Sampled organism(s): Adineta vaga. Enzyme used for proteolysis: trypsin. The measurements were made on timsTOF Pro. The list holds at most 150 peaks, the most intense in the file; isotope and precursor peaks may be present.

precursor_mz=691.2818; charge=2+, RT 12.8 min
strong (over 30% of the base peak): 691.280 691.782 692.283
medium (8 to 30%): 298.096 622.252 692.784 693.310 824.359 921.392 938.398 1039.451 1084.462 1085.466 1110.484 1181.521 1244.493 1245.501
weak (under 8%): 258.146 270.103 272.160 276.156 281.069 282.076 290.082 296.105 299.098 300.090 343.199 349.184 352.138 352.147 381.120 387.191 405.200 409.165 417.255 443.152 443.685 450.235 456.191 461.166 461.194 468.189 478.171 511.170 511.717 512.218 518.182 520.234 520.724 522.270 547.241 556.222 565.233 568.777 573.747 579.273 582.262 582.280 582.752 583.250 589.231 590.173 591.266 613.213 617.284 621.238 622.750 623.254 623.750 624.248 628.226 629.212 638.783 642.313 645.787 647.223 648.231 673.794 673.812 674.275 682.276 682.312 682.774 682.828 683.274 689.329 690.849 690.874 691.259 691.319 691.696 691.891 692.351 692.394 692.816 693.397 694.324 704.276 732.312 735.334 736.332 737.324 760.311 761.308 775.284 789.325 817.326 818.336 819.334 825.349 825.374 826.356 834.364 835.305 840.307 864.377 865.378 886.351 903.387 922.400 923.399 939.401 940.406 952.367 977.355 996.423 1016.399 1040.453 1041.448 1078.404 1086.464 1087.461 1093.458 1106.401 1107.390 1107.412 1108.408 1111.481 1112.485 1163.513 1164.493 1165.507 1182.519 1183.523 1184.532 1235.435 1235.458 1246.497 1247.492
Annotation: none made
Ranking: none found